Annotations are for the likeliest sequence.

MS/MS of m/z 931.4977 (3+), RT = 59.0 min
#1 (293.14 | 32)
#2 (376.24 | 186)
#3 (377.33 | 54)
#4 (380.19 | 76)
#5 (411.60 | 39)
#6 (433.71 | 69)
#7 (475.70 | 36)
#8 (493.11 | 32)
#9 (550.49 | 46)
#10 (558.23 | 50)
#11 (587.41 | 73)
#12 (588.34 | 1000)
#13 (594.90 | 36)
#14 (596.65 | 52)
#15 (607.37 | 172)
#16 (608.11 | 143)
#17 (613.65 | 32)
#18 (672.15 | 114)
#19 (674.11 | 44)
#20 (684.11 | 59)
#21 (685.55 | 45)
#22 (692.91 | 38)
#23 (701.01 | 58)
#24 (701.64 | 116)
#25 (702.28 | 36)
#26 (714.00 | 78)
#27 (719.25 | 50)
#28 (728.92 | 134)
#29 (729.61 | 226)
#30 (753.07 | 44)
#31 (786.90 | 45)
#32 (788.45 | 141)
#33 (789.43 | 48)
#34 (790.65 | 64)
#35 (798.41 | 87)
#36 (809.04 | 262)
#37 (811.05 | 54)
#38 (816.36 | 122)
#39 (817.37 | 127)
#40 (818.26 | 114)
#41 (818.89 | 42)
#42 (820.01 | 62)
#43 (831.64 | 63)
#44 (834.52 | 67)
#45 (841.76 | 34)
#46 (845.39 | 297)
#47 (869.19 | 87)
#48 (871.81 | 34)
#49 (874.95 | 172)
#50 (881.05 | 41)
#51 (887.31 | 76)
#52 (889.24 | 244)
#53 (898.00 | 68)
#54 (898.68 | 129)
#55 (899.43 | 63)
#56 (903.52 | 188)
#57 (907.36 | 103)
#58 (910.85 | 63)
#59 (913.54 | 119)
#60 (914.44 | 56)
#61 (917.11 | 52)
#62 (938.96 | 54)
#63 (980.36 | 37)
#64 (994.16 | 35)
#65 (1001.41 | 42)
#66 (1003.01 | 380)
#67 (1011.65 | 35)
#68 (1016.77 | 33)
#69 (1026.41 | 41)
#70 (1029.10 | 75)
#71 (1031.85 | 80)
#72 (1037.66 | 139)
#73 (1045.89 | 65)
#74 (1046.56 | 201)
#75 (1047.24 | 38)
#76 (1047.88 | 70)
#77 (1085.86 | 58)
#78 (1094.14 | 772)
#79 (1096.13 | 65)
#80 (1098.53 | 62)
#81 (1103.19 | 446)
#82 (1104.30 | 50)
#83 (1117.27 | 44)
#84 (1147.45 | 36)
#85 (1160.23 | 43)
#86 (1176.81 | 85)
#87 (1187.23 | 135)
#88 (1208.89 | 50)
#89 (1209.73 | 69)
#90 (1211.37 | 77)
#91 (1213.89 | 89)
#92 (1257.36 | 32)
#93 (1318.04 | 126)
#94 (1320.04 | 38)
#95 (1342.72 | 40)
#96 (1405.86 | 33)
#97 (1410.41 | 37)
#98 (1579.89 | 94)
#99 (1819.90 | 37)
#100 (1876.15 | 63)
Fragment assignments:
y(3) 588.34
b(15)-H2O++ 1094.14
b(15)++ 1103.19
b(13)++ 1003.01
b(10)++ 809.04
b(11)++ 889.24
b(14)++ 1046.56
y(1) 376.24
b(7)++ 607.37
y(5) 788.45
b(14)-H2O++ 1037.66
b(9)++ 728.92
y(4) 701.64
b(8)++ 672.15
y(11) 1579.89
b(7) 1213.89
y(8) 1176.81
b(1) 587.41
y(11)++ 790.65
b(12) 1876.15
y(6)-H2O 899.43
y(1) isotope 377.33
y(5) isotope 789.43
b(8) 1342.72
Assignment: [+229.1629]-K[+229.1629]GDILLDENC[+57.0215]C[+57.0215]VESLPDK[+229.1629]
Probability: 99%
Calculated monoisotopic mass: 2791.4705 Da | Error: +0.3 ppm | Intensity explained: 49% | Backbone bonds with an ion: 11 of 17 | Observed mass: 2791.471 Da | Residues the ladder does not order: G2-D7, P16-D17

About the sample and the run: Species listed for the study: Homo sapiens and Mus musculus. Cleaved with trypsin. Method used for fragmentation: CID. Fragment masses are of low resolution, good to about 0.5 m/z.